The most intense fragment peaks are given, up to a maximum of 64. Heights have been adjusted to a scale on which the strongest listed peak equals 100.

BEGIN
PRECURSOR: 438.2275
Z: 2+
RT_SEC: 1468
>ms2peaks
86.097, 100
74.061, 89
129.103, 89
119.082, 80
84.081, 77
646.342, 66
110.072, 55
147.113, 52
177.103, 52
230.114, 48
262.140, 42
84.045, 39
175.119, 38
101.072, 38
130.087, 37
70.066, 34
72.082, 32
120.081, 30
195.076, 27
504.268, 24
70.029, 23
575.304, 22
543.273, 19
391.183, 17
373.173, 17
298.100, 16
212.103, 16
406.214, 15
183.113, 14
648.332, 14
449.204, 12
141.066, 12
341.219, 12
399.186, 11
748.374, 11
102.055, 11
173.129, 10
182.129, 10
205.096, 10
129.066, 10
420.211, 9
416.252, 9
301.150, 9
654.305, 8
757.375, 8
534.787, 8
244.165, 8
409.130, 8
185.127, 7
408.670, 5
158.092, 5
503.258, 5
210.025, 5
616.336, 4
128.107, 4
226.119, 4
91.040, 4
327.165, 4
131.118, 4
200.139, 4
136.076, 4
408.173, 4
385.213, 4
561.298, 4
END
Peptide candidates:
* TQAALEDK | 0.99
Modifications: none | Monoisotopic mass: 874.4396 Da | Mass error: +1.0 ppm | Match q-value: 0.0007 | Protein match: Actin filament-associated protein 1 (Afap1, Q80YS6) | Location: 608-615 | Precursor neutral mass: 874.440 Da | Stretches of unproven order: T1-Q2
Annotated peaks: 74.061: a1; 84.045: imm. E-H2O; 84.081: imm. K-NH3; 86.097: imm. L/I; 101.072: imm. Q; 102.055: imm. E; 129.103: y1-H2O; 130.087: y1-NH3; 147.113: y1; 212.103: b2-H2O; 230.114: b2; 262.140: y2; 301.150: b3; 373.173: y3-H2O; 391.183: y3; 504.268: y4; 575.304: y5; 646.342: y6; 757.375: y7-NH3

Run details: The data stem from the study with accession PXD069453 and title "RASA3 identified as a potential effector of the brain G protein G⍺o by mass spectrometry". The specimen is from Mus musculus. Conditions of this sample: material: whole brain lysate immunoprecipitate; treatment: anti-Gαo IP, GDP; dose: 100 µM nucleotide; extract: gel plug in-gel tryptic digest. Protein cleavage by trypsin. Mass spectrometer used: Q Exactive Plus.